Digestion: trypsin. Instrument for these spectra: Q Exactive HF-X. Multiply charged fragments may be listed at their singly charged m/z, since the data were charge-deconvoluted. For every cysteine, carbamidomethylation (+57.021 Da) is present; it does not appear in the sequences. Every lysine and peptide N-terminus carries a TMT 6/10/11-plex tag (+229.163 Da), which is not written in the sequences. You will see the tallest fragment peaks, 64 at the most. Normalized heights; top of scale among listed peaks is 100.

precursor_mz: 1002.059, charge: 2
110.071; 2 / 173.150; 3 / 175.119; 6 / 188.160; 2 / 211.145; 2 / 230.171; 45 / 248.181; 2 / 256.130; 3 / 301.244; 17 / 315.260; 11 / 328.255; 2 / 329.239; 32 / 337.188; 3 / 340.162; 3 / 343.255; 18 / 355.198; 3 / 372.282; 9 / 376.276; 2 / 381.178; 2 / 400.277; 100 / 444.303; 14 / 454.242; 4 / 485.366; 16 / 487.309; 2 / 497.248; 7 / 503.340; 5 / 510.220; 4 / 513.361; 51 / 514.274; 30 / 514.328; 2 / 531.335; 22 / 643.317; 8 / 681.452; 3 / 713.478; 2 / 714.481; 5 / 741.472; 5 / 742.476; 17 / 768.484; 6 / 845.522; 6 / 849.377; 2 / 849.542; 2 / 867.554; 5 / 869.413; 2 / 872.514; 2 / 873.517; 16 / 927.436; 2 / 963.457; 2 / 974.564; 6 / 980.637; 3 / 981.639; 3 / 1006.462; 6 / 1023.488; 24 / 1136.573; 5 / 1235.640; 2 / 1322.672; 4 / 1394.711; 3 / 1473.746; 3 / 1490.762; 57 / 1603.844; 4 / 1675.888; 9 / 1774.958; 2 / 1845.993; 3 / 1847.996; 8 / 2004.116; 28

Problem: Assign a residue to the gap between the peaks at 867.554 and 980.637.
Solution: gap=113.083; residue=leucine or isoleucine (L/I); residue mass=113.084

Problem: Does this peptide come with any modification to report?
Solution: None.

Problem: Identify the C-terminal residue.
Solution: R = arginine.

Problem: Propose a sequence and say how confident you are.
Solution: VAIPASVLPGPEEPGGQR
Confidence: almost certain

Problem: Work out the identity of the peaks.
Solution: 175.119 -> y1; 211.145 -> internal IP; 230.171 -> whole tag; 256.130 -> internal PAS; 301.244 -> a1; 329.239 -> b1; 340.162 -> internal PGGQ; 355.198 -> internal PASV; 372.282 -> a2; 381.178 -> internal PGPE; 400.277 -> b2; 485.366 -> a3; 497.248 -> y5-NH3; 510.220 -> internal PGPEE; 513.361 -> b3; 514.274 -> y5; 643.317 -> y6; 681.452 -> b5; 768.484 -> b6; 849.542 -> b7-H2O; 867.554 -> b7; 869.413 -> y8; 980.637 -> b8; 1006.462 -> y10-NH3; 1023.488 -> y10; 1136.573 -> y11; 1235.640 -> y12; 1322.672 -> y13; 1473.746 -> y15-NH3; 1490.762 -> y15; 1603.844 -> y16

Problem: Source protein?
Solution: Nestin (NES, P48681), residues 434 to 451.